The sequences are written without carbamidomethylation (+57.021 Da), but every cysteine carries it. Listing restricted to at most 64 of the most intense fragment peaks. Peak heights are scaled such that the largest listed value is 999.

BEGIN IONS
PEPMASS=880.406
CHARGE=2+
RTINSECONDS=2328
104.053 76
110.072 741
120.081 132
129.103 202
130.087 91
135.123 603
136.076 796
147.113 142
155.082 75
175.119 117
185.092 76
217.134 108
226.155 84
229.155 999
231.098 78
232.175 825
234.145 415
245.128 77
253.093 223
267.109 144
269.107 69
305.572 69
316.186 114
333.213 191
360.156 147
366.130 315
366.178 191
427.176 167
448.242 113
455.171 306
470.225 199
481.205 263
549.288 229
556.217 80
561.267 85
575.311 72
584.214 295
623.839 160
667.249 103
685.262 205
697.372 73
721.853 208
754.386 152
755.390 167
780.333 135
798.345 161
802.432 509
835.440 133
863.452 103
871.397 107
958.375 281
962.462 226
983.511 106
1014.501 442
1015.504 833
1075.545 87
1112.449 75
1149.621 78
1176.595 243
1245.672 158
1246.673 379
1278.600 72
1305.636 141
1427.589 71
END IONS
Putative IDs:
  DAMHETLCPGVTDVSK	99%
Modified residues: only the fixed ones; Chemical formula: C72H118N20O27S2; Calculated mass: 1758.7917 Da; Backbone bonds with an ion: 12 of 15; Source protein: Collagen alpha-3(VI) chain (Col6a3, E9PWQ3); Residues: 1815-1830; Precursor neutral mass: 1758.797 Da; Cleavage: one end was not made by the enzyme; Residues whose order the peaks leave open: D1-M3, P9-G10
Annotated peaks: 147.113 is y1 | 234.145 is y2 | 333.213 is y3 | 448.242 is y4 | 549.288 is y5 | 802.432 is y8 | 962.462 is y9 | 1075.545 is y10 | 1176.595 is y11 | 1305.636 is y12 | 721.853 is y13^2+ | 455.171 is b4 | 584.214 is b5 | 685.262 is b6 | 798.345 is b7 | 958.375 is b8 | 1112.449 is b10 | 1427.589 is b13 | 129.103 is y1-H2O | 130.087 is y1-NH3 | 316.186 is y3-NH3 | 667.249 is b6-H2O | 780.333 is b7-H2O | 427.176 is a4 | 556.217 is a5 | 871.397 is parent-H2O^2+ | 470.225 is PGVTD internal | 104.053 is imm M | 110.072 is imm H

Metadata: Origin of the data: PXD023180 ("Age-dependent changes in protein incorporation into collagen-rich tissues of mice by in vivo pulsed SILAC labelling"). Sample: Mus musculus. enzyme=trypsin. Fragmentation: HCD.